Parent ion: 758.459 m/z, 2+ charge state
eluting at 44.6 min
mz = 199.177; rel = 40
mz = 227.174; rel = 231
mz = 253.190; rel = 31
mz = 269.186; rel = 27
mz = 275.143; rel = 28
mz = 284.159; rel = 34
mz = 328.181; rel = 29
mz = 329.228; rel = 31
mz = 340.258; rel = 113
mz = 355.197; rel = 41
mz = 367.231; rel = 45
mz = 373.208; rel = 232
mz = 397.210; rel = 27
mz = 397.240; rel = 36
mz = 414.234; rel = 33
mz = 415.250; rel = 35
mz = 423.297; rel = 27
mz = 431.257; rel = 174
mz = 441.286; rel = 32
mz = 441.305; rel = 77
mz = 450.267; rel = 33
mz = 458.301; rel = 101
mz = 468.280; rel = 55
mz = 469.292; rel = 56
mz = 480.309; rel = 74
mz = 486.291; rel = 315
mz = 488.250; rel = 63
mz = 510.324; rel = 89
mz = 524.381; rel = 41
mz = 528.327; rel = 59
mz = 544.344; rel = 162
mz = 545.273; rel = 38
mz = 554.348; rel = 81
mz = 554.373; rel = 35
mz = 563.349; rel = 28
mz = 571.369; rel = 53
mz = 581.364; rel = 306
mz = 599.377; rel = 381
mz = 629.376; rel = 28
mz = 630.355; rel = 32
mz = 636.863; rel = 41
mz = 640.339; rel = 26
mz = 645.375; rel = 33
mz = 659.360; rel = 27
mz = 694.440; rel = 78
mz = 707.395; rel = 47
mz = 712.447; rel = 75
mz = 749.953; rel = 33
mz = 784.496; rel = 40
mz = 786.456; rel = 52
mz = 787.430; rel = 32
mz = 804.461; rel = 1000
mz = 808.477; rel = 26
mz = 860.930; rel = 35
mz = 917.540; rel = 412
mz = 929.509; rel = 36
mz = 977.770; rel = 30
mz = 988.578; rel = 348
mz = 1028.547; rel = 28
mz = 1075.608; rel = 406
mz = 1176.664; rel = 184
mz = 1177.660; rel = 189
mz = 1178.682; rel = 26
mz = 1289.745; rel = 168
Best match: ILITSALPYINGIK, probability 99%
Modifications: none
Elemental formula: C72H122N16O19
Intensity explained: 75%
Backbone bonds with an ion: 9 of 13
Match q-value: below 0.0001
Source protein: Methionine--tRNA ligase (metG, B8H5U4)
Order taken from the database: N11-K14
Peaks accounted for: 804.46 = y7; 917.54 = y8; 1075.61 = y10; 599.38 = b6; 988.58 = y9; 581.36 = b6-H2O; 373.21 = internal ITSA; 227.17 = b2; 1177.66 = y11 M+1; 1176.66 = y11; 431.26 = y4; 1289.75 = y12; 544.34 = y5; 340.26 = b3; 510.32 = b5-H2O; 694.44 = b7-H2O; 441.31 = b4; 712.45 = b7; 488.25 = internal PYIN; 707.40 = y6; 636.86 = y12-NH3(2+); 199.18 = a2; 545.27 = internal PYING; 415.25 = internal LITS; 645.38 = y12(2+); 414.23 = y4-NH3; 749.95 = p-NH3(2+); 787.43 = y7-NH3; 423.30 = b4-H2O

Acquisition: Sampled organism(s): Caulobacter vibrioides NA1000. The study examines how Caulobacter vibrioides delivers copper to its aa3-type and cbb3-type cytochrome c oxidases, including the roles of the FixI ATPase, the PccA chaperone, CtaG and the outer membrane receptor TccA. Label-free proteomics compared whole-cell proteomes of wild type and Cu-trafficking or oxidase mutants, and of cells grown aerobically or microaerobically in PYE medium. Experimental condition: strain: NA1000; material: whole cells. Peptides were generated by digestion with trypsin. The instrument in this experiment was timsTOF Pro.